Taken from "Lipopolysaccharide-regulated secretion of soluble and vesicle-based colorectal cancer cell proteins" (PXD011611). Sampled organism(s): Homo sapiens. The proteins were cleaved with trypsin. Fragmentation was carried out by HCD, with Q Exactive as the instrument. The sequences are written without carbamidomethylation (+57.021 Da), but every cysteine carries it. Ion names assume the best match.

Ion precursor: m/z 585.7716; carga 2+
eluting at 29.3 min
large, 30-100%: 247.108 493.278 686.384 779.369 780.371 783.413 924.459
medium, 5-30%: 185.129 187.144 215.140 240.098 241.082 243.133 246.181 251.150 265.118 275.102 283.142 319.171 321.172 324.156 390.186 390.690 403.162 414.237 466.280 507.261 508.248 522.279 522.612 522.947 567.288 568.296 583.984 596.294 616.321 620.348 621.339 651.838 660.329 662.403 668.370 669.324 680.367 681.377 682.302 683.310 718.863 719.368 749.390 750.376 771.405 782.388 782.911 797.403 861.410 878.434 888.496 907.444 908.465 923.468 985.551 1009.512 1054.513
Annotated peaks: a2 265.118 | y6 750.376 | y7 878.434 | b2-H2O 275.102 | y5 621.339 | b3-H2O 403.162 | y2 246.181 | y7-NH3 861.410 | y4 508.248
Proposed peptides:
1. EYQELM(+15.99)S(+27.99)VK - low